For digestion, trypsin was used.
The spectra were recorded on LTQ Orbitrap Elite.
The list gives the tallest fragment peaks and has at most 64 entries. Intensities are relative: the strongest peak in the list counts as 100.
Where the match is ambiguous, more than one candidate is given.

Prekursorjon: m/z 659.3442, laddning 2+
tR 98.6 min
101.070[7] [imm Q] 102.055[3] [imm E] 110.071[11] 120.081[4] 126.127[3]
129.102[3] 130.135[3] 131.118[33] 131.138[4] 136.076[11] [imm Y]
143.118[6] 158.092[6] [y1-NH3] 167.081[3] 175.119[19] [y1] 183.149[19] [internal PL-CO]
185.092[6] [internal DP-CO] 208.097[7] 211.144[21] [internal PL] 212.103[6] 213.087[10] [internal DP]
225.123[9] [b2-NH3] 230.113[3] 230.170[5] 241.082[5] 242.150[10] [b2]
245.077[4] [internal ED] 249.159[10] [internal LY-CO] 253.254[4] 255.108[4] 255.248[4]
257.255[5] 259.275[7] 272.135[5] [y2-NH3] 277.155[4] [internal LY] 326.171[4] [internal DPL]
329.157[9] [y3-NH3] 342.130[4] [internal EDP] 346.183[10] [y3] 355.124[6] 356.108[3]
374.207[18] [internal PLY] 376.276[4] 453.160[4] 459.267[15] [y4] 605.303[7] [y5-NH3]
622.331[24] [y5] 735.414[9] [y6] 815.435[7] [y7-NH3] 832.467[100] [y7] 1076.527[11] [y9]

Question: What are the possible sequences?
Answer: LQEDPLYIGNR
ID confidence: confident

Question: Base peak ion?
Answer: mz=832.467; ion=y7; description=the last 7 residues (PLYIGNR), charge 1+

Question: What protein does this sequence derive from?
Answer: Malic enzyme (MGAL_10B040490, A0A8B6DP52), residues 242 to 252.

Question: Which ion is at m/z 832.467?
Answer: The ion observed at m/z 832.467 is y7. It represents the last 7 residues (PLYIGNR), charge 1+.